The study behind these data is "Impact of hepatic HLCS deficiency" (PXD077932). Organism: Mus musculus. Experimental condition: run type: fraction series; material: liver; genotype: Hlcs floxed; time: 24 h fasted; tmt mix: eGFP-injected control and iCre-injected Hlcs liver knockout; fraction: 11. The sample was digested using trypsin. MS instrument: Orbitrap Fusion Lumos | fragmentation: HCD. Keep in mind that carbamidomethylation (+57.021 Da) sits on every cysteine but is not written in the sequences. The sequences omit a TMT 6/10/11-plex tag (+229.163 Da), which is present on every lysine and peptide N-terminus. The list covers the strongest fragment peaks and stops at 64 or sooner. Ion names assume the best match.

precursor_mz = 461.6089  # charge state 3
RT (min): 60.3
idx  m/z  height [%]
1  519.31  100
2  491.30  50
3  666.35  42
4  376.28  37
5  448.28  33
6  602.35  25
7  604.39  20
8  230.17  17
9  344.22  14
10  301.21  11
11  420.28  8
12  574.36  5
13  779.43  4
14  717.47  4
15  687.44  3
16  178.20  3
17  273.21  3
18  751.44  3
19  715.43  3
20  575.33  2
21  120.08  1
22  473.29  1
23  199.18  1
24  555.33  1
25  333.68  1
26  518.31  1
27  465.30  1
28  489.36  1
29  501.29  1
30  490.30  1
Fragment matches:
| m/z | ion |
|---|---|
| 376.28 | y1 +K |
| 491.30 | y2 +D |
| 604.39 | y3 +I |
| 717.47 | y4 +I |
| 301.21 | b1 +A |
| 448.28 | b2 +F |
| 519.31 | b3 +A |
| 666.35 | b4 +M[+15.9949] |
| 779.43 | b5 +I |
| 473.29 | y2-H2O |
| 602.35 | b4-CH4SO |
| 715.43 | b5-CH4SO |
| 273.21 | a1 |
| 420.28 | a2 |
| 751.44 | a5 |
| 120.08 | immonium F |
| 230.17 | whole tag |
Sequence: AFAM[+15.9949]IIDK
P(correct): 0.99
Could also be: nothing close
Chemical formula: C58[13C]8H109N11[15N]2O16S; Precursor error: +0.3 ppm; Intensity explained: 91%; Measured neutral mass: 1381.805 Da; Order not fixed by the main ion series: none